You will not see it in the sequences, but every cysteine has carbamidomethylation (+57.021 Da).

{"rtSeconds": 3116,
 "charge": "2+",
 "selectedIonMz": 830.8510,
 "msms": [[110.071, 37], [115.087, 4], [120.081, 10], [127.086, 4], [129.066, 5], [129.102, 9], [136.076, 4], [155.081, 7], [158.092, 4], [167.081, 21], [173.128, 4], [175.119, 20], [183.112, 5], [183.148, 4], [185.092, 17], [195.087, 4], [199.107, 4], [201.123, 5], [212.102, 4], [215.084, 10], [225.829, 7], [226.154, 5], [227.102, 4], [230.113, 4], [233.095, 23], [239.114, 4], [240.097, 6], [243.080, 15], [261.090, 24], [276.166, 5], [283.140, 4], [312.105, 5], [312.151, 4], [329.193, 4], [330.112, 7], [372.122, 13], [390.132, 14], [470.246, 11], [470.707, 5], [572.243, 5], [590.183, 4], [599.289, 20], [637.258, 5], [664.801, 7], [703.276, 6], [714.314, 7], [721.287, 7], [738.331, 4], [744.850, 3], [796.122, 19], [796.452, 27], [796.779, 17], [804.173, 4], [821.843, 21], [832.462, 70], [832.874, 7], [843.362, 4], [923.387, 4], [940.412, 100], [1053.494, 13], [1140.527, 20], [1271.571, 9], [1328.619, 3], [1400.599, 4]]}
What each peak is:
y1	175.119
y2	276.166
y4	470.246
y5	599.289
y6	714.314
y7	843.362
y8	940.412
y8++	470.707
y9	1053.494
y10	1140.527
y11	1271.571
y12	1400.599
b2	261.090
b3	390.132
b6	721.287
y1-NH3	158.092
y8-NH3	923.387
b2-H2O	243.080
b3-H2O	372.122
b6-H2O	703.276
a2	233.095
precursor-H2O++	821.843
internal SL-CO	173.128
internal SL-H2O	183.112
internal GH	195.087
internal PE-CO	199.107
internal SL	201.123
internal PE	227.102
internal HT	239.114
imm. H	110.071
Candidates:
1. EMEMSLPEDEGHTR - 0.99
Modifications: none
Calculated mass: 1659.6869 Da
Intensity explained: 56%
Backbone bonds with an ion: 11 of 13
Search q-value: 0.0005
Protein: Bromodomain-containing protein 7 (BRD7, Q9NPI1)
Observed mass: 1659.687 Da
Termini: one end was not made by the enzyme
Order taken from the database: E1-M2, G11-H12

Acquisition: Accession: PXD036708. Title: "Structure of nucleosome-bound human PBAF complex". The sample is from Homo sapiens. The sample: strain: Expi293F; material: purified recombinant PBAF complex bound to acetylated nucleosome; treatment: DSS cross-linking with ADP-BeF3. The enzyme used for digestion was trypsin. Recorded with HCD fragmentation (instrument: Q Exactive).